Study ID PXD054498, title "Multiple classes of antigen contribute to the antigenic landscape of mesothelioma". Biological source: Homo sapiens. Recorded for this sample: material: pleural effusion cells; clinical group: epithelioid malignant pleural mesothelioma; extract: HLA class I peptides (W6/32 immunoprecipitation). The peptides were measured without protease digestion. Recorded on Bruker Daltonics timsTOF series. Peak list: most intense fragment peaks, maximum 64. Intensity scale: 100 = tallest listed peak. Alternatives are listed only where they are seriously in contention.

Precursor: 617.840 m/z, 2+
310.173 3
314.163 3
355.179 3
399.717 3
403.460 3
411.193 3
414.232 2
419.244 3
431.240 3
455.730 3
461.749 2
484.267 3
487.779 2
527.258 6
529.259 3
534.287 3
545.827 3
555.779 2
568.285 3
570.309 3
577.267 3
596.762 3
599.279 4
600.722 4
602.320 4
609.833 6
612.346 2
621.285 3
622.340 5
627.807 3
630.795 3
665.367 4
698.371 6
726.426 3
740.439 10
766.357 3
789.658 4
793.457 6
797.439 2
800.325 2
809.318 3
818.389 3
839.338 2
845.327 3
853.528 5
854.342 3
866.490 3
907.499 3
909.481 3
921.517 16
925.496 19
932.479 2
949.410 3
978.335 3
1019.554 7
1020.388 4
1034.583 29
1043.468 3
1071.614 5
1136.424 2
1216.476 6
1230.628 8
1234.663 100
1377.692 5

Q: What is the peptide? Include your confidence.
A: AEIGAKQVQKY
Confidence in the match: secure, 99%
Other possibilities: none found

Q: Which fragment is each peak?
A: 310.173 y2+; 314.163 b3+; 570.309 b6+; 665.367 y5+; 698.371 b7+; 793.457 y6+; 797.439 b8+; 907.499 b9-H2O+; 921.517 y8+; 925.496 b9+; 1034.583 y9+; 1234.663 p+

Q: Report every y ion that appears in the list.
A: y2, y5, y6, y8 and y9.

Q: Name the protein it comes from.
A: NHL repeat-containing protein 3 (NHLRC3, Q5JS37), residues 325 to 335.

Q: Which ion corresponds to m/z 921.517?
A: m/z 921.517 = y8+; the last 8 residues (GAKQVQKY), charge 1+.

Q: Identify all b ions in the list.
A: b3, b6, b7, b8 and b9.